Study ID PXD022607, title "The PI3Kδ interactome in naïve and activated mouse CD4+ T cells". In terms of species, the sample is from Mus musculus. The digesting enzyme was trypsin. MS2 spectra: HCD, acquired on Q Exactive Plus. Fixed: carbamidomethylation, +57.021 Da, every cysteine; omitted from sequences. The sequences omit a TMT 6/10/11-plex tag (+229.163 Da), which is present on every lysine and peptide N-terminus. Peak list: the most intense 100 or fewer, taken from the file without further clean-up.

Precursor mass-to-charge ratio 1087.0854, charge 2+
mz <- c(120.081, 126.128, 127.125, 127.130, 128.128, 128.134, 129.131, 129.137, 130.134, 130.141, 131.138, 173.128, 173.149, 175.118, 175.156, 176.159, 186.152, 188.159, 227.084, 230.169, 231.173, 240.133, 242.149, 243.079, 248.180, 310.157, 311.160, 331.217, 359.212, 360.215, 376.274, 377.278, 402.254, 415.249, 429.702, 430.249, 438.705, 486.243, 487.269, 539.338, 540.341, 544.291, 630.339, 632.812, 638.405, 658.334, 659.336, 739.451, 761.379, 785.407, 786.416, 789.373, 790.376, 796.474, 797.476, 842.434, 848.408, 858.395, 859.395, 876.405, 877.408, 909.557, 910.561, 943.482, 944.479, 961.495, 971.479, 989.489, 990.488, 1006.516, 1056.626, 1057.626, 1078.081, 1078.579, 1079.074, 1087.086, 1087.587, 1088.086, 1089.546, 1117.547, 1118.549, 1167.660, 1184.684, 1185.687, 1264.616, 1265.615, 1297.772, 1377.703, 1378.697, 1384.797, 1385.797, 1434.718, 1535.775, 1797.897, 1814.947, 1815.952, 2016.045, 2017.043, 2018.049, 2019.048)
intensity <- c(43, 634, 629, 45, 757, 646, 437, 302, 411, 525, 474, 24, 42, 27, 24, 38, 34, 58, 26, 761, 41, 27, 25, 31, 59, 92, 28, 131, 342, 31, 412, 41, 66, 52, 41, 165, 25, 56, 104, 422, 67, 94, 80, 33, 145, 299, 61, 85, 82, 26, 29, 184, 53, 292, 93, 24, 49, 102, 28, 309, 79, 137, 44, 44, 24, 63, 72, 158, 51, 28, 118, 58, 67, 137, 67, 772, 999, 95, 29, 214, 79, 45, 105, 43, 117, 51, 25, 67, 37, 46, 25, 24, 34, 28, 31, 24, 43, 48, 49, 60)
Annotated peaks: 376.274 y1 +K, 539.338 y2 +Y, 638.405 y3 +V, 739.451 y4 +T, 796.474 y5 +G, 909.557 y6 +L, 1056.626 y7 +F, 1184.684 y8 +Q, 1297.772 y9 +I, 1384.797 y10 +S, 1814.947 y15, 359.212 b1 +E, 430.249 b2 +A, 487.269 b3 +G, 544.291 b4 +G, 658.334 b5 +N, 789.373 b6 +M, 876.405 b7 +S, 989.489 b8 +I, 1117.547 b9 +Q, 1264.616 b10 +F, 1377.703 b11 +L, 1434.718 b12 +G, 1535.775 b13 +T, 1797.897 b15 +VY, 1167.660 y8-NH3, 858.395 b7-H2O, 971.479 b8-H2O, 331.217 a1, 402.254 a2, 630.339 a5, 761.379 a6, 848.408 a7, 961.495 a8, 1089.546 a9, 1078.081 p-H2O²⁺, 1078.579 p-NH3²⁺, 1087.086 p²⁺, 242.149 internal IQ, 120.081 imm. F, 230.169 cleaved tag, 126.128 reporter, 127.125 reporter, 127.130 reporter, 128.128 reporter, 128.134 reporter, 129.131 reporter, 129.137 reporter, 130.134 reporter, 130.141 reporter, 131.138 reporter, 231.173 cleaved tag+i, 360.215 b1+i, 377.278 y1+i, 540.341 y2+i, 659.336 b5+i, 790.376 b6+i, 797.476 y5+i, 859.395 b7-H2O+i, 877.408 b7+i, 910.561 y6+i, 990.488 b8+i, 1057.626 y7+i, 1079.074 p-NH3²⁺+i, 1087.587 p²⁺+i, 1088.086 p²⁺+2i, 1118.549 b9+i, 1185.687 y8+i, 1265.615 b10+i, 1378.697 b11+i, 1385.797 y10+i, 1815.952 y15+i
Best hit: EAGGNMSIQFLGTVYK
Chance of being right: 99%
Lower-ranked matches: none in contention
Mods: only the fixed ones; Molecular formula: C92[13C]8H159N21[15N]2O28S; Calculated mass: 2172.1655 Da; Share of listed intensity explained: 92%; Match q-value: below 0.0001; Protein: Propionyl-CoA carboxylase alpha chain, mitochondrial (Pcca, Q91ZA3); Residues: 616-631; Stretches of unproven order: none